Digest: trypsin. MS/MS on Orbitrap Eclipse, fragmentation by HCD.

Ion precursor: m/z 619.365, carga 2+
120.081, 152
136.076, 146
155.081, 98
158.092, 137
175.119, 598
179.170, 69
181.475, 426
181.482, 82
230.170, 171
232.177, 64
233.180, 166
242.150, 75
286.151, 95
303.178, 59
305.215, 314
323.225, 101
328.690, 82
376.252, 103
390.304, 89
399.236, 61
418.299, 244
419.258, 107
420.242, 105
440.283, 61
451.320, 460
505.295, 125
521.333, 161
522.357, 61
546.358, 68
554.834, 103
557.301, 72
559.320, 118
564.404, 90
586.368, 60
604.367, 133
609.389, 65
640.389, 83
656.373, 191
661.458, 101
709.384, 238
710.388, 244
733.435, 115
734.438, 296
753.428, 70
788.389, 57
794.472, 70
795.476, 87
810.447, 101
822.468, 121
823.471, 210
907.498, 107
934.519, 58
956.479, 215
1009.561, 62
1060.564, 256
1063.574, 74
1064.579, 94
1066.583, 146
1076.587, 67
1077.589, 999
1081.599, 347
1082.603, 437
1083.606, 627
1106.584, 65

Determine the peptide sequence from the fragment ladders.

The 2+ precursor ion, m/z 619.365, has neutral mass 1236.715 Da.

The y ions, taken from the C-terminus, build up from water plus a proton (19.018):
y1 175.119: +156.101 = R
y2 303.178: +128.059 = Q
y? 586.368: +283.190 = a stretch that the mass alone does not identify
y? 733.435: +147.067 = F
The gap from the last y ion to the whole peptide (MH+) is 504.29, which corresponds to a gap that may be A + E, after taking off the terminal +304.21 (this step gives no order)

Starting from a proton (1.007), the b series reads from the N-terminus:
b1 376.252: +375.245 = A with the terminal +304.21
b2 505.295: +129.043 = E
b4 709.384: +204.089 = a gap that may be F + G (this step gives no order)
b5 822.468: +113.084 = L/I
From the last b ion up to MH+ less water: 397.24 = a stretch that the mass alone does not identify

Joining the ladders at b 709.384 and y 586.368: 57.02 = G
Joining the ladders at b 822.468 and y 303.178: 113.08 = L/I

The assignment is [+304.2071]-AEFGLLQR, and calculation gives its mass as 1236.715 Da. The ladders do not distinguish L from I.

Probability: 0.99
Identified fragments: 175.119 is y1 +R | 303.178 is y2 +Q | 586.368 is y5 +GLL | 733.435 is y6 +F | 376.252 is b1 +[+304.2071]-A | 505.295 is b2 +E | 709.384 is b4 +FG | 822.468 is b5 +L | 158.092 is y1-17 | 286.151 is y2-17 | 399.236 is y3-17 | 794.472 is a5 | 120.081 is imm. F | 305.215 is cleaved tag